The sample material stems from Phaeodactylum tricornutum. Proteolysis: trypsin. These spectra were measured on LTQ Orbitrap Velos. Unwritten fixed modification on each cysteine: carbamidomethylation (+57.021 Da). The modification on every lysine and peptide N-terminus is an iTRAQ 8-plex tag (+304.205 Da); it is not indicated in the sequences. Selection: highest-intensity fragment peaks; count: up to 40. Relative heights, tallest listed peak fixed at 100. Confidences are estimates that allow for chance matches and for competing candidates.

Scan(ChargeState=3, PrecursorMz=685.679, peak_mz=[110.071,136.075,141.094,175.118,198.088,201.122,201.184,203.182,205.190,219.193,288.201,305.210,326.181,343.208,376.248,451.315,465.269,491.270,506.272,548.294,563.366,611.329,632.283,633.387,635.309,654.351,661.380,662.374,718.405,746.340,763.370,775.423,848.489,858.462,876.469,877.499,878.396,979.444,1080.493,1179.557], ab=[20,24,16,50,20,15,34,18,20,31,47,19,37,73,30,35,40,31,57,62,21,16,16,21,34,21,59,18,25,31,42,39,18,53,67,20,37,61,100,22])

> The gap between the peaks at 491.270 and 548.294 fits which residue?
The peaks are 57.024 apart, matching glycine (G) with residue mass 57.021.

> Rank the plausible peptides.
ADGLGGTVTTDQEYPAR 0.99

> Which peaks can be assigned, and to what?
Y immonium = 136.075, y1 = 175.118, internal TV = 201.122, intact tag = 305.210, y3-NH3 = 326.181, y3 = 343.208, b1 = 376.248, b2 = 491.270, y4 = 506.272, b3 = 548.294, a4 = 633.387, y5 = 635.309, b4 = 661.380, b5 = 718.405, y6-NH3 = 746.340, y6 = 763.370, b6 = 775.423, b7-H2O = 858.462, b7 = 876.469, y7 = 878.396, y8 = 979.444, y9 = 1080.493, y10 = 1179.557

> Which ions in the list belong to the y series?
y1, y3, y4, y5, y6, y7, y8, y9 and y10.

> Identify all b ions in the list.
b1, b2, b3, b4, b5, b6 and b7.

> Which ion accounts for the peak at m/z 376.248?
m/z 376.248 is b1: the first residue (A), charge 1+.